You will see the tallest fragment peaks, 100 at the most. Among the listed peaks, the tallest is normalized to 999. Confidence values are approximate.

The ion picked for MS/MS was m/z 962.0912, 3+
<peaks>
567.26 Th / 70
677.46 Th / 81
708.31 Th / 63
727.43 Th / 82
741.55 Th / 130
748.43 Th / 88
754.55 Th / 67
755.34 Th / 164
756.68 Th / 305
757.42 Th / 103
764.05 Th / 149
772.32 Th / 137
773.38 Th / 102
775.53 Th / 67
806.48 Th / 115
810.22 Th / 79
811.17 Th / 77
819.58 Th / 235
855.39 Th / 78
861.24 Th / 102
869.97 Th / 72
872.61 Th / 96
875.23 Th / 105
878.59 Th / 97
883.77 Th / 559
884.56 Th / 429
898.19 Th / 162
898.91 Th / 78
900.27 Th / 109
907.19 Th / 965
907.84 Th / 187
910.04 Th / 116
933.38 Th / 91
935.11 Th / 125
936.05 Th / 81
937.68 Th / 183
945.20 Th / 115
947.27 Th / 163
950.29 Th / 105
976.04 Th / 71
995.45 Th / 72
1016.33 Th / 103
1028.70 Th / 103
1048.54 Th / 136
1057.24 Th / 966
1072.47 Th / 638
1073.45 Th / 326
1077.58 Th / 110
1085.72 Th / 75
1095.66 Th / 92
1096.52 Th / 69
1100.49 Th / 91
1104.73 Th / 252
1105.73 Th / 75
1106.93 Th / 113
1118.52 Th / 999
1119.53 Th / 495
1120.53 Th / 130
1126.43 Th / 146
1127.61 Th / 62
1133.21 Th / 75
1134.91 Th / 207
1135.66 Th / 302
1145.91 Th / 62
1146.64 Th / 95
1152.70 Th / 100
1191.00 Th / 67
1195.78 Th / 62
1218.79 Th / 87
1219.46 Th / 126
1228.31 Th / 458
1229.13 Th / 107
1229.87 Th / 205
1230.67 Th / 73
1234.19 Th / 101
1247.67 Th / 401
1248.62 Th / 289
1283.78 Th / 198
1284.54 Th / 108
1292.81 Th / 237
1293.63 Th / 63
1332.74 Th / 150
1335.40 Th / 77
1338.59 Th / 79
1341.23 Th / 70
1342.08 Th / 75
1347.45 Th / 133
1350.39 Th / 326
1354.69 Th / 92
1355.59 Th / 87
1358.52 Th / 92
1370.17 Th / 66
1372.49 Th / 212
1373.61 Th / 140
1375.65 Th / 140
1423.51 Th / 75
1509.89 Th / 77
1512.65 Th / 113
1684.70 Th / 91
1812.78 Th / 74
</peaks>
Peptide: (+57.02)-KDEGEGVGGADGAGDHQEPSQETGEATAK [very low]; or K(+57.02)DEGEGVGGADGAGDHQEPSQETGEATAK [very low]; or KD(+57.02)EGEGVGGADGAGDHQEPSQETGEATAK [very low]
The site of the modification is ambiguous.
Observed mass: 2883.252 Da
Assignments, assuming the first:
677.46  y7
755.34  b16 2+ or b7-NH3
756.68  y14 2+
772.32  b7
806.48  y8
819.58  b17 2+
878.59  y17 2+
883.77  b18 2+
907.19  y18 2+
976.04  b20 2+
1028.70  y21 2+
1057.24  y22 2+
1072.47  b11
1073.45  b11 iso1
1095.66  b22-H2O 2+
1100.49  y11-H2O
1104.73  b22 2+
1106.93  y23 2+
1118.52  y11
1119.53  y11 iso1
1134.91  y24 2+
1228.31  y26 2+
1247.67  y12
1248.62  y12 iso1
1283.78  b26 2+ or y27-H2O 2+
1292.81  y27 2+
1341.23  y28-H2O 2+
1350.39  y28 2+
1358.52  y13-NH3
1372.49  b15
1373.61  b15 iso1
1375.65  y13
1512.65  y14
1684.70  y16
1812.78  y18

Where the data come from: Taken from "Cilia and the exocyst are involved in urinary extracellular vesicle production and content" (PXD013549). The specimen is from Canis lupus familiaris. EVs from conditioned medium isolated by differential ultracentrifugation (143,000 x g); reduced, alkylated, trypsin-digested with deoxycholate, Strata-X cleanup; nano-LC C18 5–50% acetonitrile gradient on Orbitrap Elite. Recorded for this sample: strain: MDCK; material: extracellular vesicles from conditioned medium; medium: MEM with 5% exosome-depleted FBS; extract: ultracentrifugation pellet, tryptic digest. enzyme=trypsin. Instrument: LTQ Orbitrap Elite. MS2 resolution: low (0.5 m/z tolerance).